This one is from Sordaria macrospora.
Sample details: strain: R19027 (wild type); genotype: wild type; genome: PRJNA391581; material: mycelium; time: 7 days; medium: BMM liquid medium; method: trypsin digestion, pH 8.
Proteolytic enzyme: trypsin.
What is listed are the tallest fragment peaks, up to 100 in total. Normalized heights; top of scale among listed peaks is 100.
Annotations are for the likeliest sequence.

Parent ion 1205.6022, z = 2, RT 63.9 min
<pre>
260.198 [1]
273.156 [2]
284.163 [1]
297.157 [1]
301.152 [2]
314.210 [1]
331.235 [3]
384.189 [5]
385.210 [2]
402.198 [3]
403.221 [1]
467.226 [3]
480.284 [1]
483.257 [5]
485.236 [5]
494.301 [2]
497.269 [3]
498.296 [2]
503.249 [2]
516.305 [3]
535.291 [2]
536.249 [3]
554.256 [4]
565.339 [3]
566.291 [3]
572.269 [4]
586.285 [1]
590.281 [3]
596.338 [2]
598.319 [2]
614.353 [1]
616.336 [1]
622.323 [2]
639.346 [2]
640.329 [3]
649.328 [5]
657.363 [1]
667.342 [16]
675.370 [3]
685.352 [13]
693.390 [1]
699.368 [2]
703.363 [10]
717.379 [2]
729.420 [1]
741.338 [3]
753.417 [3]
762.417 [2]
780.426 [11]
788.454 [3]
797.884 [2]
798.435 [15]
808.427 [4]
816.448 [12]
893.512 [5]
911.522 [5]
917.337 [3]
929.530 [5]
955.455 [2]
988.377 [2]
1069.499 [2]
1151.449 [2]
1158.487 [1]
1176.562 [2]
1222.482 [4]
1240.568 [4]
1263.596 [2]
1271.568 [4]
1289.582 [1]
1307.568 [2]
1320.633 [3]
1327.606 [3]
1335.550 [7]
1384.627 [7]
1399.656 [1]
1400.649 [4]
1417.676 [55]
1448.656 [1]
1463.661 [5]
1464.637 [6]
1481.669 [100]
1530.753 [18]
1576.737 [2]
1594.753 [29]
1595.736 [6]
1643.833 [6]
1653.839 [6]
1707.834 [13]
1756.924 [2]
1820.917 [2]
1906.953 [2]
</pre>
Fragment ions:
y2 260.20
y3 331.24
y4 494.30
y5 565.34
y8 808.43
y9 955.46
y10 1069.50
y12 1240.57
y13 1327.61
y14 1384.63
y15 1481.67
y15 2+ 741.34
y16 1594.75
y16 2+ 797.88
y17 1707.83
y18 1820.92
b4 301.15
b5 402.20
b6 503.25
b7 590.28
b8 703.36
b9 816.45
b10 929.53
y3-NH3 314.21
y12-CH4SO 1176.56
y13-CH4SO 1263.60
y15-CH4SO 1417.68
y15-H2O 1463.66
y15-NH3 1464.64
y16-CH4SO 1530.75
y16-H2O 1576.74
y17-CH4SO 1643.83
y18-CH4SO 1756.92
b5-H2O 384.19
b6-H2O 485.24
b7-H2O 572.27
b8-H2O 685.35
b9-H2O 798.44
b10-H2O 911.52
a4 273.16
a8 675.37
a9 788.45
internal TTSL 403.22
Top hit: SGGVTTSLILPGSGNNM[+15.9949]GGEAYAIK
Chance of being right: 99%
Calculated monoisotopic mass: 2409.1846 Da
Error: +2.2 ppm
From protein: Amidohydrolase-related domain-containing protein (SMACR_09539, A0A8S9A0V4)
Location: 228-252
Neutral mass: 2409.190 Da